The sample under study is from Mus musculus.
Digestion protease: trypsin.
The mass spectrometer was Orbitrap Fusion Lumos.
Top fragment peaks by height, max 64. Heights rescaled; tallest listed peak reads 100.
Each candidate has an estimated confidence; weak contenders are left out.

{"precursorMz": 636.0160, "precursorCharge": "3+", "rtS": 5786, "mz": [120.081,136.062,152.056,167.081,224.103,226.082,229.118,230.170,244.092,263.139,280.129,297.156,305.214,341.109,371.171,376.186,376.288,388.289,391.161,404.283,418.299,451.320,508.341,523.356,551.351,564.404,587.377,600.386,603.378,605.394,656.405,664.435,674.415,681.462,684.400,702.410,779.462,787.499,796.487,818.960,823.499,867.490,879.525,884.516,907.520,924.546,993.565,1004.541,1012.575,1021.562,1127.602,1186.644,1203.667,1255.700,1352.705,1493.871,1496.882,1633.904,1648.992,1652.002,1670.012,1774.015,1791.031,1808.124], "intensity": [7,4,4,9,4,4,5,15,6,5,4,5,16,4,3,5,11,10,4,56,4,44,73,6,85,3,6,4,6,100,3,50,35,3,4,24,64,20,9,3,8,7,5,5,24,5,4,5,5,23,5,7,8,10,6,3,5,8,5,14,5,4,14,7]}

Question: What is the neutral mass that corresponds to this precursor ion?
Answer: Take the m/z, subtract 1.00728, multiply what remains by 3, and you get 1905.026 Da.

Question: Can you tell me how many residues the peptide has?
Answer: Number of residues: 11.

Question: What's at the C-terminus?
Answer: K, that is, lysine.

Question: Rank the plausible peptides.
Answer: [TMTpro]-VFIDQNLS[Phospho]PGK[TMTpro]
Chance of being right: 99%

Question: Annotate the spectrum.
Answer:
- y3, 605.39
- b2, 551.35
- y2, 508.34
- b4, 779.46
- b1, 404.28
- b3, 664.44
- y1, 451.32
- y4-H3PO4, 674.42
- b5, 907.52
- b6, 1021.56
- y5-H3PO4, 787.50
- intact tag, 305.21
- a1, 376.29
- b8-H3PO4, 1203.67
- imm(F), 120.08
- internal DQ, 244.09
- a2, 523.36
- b6-NH3, 1004.54
- internal FID, 376.19
- a5, 879.53
- internal ID, 229.12
- a6, 993.57

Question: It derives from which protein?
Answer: Transcription factor Dp-1 (Tfdp1, Q08639), residues 16 to 26.

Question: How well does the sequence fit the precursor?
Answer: m/z (calc) = 636.0159; error = +0.2 ppm.